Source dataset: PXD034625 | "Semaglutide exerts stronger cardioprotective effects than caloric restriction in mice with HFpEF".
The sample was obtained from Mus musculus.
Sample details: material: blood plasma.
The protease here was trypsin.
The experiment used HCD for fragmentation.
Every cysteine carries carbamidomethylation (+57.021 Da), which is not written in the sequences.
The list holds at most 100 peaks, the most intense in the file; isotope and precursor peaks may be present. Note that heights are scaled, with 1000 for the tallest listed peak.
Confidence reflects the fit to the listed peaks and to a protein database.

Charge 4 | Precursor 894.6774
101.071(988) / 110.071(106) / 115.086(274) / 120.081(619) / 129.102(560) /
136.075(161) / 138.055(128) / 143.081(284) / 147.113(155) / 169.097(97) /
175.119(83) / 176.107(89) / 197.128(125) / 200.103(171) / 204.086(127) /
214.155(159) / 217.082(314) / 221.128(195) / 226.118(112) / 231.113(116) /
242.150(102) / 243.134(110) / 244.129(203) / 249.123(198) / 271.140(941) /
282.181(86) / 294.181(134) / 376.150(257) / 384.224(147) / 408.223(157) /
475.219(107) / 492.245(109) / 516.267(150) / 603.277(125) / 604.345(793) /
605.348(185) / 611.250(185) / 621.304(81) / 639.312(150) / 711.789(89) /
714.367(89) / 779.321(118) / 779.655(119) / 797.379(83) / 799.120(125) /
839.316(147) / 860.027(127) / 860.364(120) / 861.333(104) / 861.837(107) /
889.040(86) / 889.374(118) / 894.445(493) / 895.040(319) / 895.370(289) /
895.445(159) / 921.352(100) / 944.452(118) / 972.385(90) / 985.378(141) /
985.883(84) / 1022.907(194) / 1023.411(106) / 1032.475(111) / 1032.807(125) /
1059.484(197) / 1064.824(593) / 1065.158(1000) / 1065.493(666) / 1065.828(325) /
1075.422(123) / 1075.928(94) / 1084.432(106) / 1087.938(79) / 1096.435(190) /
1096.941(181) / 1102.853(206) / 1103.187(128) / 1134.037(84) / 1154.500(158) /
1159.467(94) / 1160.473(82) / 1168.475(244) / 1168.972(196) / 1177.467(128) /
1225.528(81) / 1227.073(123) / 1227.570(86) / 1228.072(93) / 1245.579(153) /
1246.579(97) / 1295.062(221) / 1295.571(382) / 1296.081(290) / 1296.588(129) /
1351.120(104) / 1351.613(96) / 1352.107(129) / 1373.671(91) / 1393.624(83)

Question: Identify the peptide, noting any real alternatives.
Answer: AAQLPYDVQHADIDYMDQKKDFTYDPVNFK, 0.99

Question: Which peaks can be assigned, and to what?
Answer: 147.113 = y1, 294.181 = y2, 408.223 = y3, 604.345 = y5, 492.245 = y8++, 1245.579 = y10, 1373.671 = y11, 1134.037 = y18++, 1227.073 = y20++, 1032.475 = y25+++, 1064.824 = y26+++, 143.081 = b2, 271.140 = b3, 384.224 = b4, 129.102 = y1-H2O, 1351.120 = y22-NH3++, 115.086 = a2, 376.150 = internal PYD, 475.219 = internal PYDV, 603.277 = internal PYDVQ, 101.071 = Q immonium, 110.071 = H immonium, 120.081 = F immonium, 136.075 = Y immonium, 605.348 = y5 M+1, 1032.807 = y25+++ M+1, 1065.158 = y26+++ M+1, 1065.493 = y26+++ M+2, 1065.828 = y26+++ M+3, 1227.570 = y20++ M+1, 1228.072 = y20++ M+2, 1246.579 = y10 M+1, 1351.613 = y22-NH3++ M+1, 1352.107 = y22-NH3++ M+2

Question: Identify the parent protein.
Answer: Sucrase-isomaltase, intestinal (Mgam, A0A571BF69), residues 376 to 405.